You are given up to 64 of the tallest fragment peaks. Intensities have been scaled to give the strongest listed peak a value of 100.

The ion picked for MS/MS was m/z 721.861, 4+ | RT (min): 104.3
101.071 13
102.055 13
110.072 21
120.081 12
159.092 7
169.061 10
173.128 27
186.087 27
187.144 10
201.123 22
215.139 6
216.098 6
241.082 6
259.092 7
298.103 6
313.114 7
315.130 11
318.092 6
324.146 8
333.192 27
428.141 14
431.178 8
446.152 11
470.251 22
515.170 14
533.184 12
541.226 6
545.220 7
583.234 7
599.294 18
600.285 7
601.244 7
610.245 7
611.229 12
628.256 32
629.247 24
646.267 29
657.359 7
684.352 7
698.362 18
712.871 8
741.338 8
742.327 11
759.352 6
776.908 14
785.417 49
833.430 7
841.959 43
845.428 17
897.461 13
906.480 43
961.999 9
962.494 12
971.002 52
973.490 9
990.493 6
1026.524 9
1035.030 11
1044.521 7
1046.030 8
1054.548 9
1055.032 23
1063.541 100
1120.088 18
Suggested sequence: LSDDNTIGQEEIQQRLAQFVEHWK (prob. 0.99)
Monoisotopic mass: 2883.4151 Da
Backbone bonds with an ion: 18 of 23
Protein match: Spectrin alpha chain, non-erythrocytic 1 (Sptan1, P16546)
Residues: 1830-1853
Protein's organism: Mus musculus
Neutral mass: 2883.415 Da
Order not shown by the fragments: L1-S2, R15-L16, W23-K24
What each peak is: 101.071 is imm. Q; 102.055 is imm. E; 110.072 is imm. H; 120.081 is imm. F; 159.092 is imm. W; 173.128 is a2; 186.087 is internal-GQ; 187.144 is internal-TI-CO; 201.123 is b2; 215.139 is internal-TI; 216.098 is internal-NT; 241.082 is internal-EE-H2O; 259.092 is internal-EE; 315.130 is internal-GQE; 318.092 is internal-SDD; 324.146 is internal-HW; 333.192 is y2; 431.178 is b4; 446.152 is internal-DDNT; 470.251 is y3; 545.220 is b5; 599.294 is y4; 628.256 is b6-H2O; 629.247 is b6-NH3; 646.267 is b6; 657.359 is y10++; 698.362 is y5; 712.871 is y11-NH3++; 741.338 is b7-H2O; 742.327 is b7-NH3; 759.352 is b7; 776.908 is y12-NH3++; 785.417 is y12++; 841.959 is y13++; 845.428 is y6; 906.480 is y14++; 961.999 is y15-H2O++; 962.494 is y15-NH3++; 971.002 is y15++; 973.490 is y7; 1026.524 is y8-H2O; 1035.030 is y16++; 1044.521 is y8; 1055.032 is y17-NH3++; 1063.541 is y17++; 1120.088 is y18++

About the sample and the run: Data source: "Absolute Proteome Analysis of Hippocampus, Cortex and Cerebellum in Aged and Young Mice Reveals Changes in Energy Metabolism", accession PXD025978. The sample material stems from Mus musculus. Conditions of this sample: strain: C57BL/10J; extract: SDS lysate, MED FASP LysC and trypsin digest. Digest: trypsin. Spectra were recorded on Q Exactive HF using HCD fragmentation.